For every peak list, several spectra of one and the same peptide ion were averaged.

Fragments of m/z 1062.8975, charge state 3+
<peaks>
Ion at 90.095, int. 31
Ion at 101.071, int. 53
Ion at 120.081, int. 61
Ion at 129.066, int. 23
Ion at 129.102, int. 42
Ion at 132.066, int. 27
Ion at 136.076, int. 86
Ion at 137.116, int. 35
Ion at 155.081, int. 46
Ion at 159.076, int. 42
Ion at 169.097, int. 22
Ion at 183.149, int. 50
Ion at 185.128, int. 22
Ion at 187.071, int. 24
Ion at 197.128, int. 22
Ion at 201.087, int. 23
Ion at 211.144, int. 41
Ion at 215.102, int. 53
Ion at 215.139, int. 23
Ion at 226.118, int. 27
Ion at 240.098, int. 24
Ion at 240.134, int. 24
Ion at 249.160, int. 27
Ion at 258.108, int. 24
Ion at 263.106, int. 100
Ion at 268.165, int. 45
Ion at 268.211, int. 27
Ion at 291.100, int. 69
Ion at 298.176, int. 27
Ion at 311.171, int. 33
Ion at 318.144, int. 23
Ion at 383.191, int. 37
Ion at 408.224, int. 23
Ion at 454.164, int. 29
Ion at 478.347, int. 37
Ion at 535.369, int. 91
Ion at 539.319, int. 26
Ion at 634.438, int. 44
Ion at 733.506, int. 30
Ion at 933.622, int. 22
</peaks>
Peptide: IYDTSSQPLSQILSQVQQ[Deamidated]DGASIVVGPLLK[Deamidated]
Probability correct: 0.15
Next best: IYDTSSQPLSQILSQVQ[Deamidated]QDGASIVVGPLLK[Deamidated], 0.15; IYDTSSQPLSQILSQ[Deamidated]VQQDGASIVVGPLLK[Deamidated], 0.10; IYDTSSQPLSQ[Deamidated]ILSQVQQDGASIVVGPLLK[Deamidated], 0.10
Too few site-determining ions to place the modification firmly.
Peak labels (top candidate): Y immonium 136.076 | Q immonium 101.071 | a2 249.160

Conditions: Species: Escherichia coli. Fragment ions were generated by HCD.